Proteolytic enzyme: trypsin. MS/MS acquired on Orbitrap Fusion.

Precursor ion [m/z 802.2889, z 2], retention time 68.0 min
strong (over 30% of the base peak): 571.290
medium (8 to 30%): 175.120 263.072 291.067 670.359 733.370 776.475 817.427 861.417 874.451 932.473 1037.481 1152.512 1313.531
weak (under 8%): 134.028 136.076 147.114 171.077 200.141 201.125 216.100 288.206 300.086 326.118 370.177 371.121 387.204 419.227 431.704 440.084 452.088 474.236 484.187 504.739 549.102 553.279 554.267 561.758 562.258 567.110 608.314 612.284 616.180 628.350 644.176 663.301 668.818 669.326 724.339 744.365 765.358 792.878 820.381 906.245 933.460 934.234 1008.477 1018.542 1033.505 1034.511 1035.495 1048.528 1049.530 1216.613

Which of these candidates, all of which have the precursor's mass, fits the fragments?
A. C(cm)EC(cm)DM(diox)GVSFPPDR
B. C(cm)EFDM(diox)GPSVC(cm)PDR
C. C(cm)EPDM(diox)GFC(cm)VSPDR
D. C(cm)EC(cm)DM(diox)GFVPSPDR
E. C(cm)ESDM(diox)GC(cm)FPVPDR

Answer: D

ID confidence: fairly confident
Fragment ions:
134.028 a1
175.120 y1
263.072 a2
291.067 b2
370.177 y3-NH3
387.204 y3
440.084 internal C(cm)DM(diox)
452.088 b3
474.236 y4
549.102 b4-H2O
553.279 y5-H2O
554.267 y5-NH3
567.110 b4
571.290 y5
670.359 y6
817.427 y7
874.451 y8
906.245 a7
934.234 b7
1037.481 y9
1152.512 y10
1313.531 y11